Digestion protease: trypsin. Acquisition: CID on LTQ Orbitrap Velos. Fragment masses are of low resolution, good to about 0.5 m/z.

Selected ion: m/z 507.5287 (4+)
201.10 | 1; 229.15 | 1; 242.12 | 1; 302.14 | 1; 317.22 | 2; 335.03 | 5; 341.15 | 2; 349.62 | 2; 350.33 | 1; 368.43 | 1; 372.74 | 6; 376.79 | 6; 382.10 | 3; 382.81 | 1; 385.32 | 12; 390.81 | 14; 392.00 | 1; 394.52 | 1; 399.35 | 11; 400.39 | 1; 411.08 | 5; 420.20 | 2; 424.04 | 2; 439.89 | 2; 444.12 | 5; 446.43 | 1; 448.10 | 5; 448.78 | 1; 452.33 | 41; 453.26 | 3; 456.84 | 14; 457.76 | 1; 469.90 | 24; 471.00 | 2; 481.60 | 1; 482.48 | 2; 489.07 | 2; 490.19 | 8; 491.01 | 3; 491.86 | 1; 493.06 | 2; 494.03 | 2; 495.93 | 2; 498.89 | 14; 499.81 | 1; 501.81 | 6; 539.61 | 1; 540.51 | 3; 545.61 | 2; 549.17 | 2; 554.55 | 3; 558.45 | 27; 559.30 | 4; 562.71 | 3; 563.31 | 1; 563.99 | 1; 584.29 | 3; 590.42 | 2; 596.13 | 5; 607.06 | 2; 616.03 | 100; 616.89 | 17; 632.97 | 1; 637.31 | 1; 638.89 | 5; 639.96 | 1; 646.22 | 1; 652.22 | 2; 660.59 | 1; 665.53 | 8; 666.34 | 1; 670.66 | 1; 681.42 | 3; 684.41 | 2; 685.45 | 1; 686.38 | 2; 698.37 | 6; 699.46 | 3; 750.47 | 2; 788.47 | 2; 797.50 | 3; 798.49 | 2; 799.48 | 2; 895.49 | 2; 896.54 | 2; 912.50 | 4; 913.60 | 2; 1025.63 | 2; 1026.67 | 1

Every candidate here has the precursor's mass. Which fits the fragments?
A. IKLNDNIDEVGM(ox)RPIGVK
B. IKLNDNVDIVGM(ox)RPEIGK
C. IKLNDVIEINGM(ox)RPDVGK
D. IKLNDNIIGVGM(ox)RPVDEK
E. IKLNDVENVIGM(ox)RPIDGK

IKLNDNVDIVGM(ox)RPEIGK (B). For the b and y ions, the match counts are 11 for A, 28 for B, 11 for C, 15 for D and 15 for E.

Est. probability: 0.99
What each peak is:
- b7²⁺, 399.35
- y8²⁺ or b4-NH3, 452.33
- b8²⁺, 456.84
- y9²⁺, 501.81
- y10²⁺ or y15³⁺, 558.45
- b5, 584.29
- y11²⁺, 616.03
- y12²⁺, 665.53
- b6, 698.37
- b7, 797.50
- b7 M+1, 798.49
- b8-NH3, 895.49
- b8-NH3 M+1, 896.54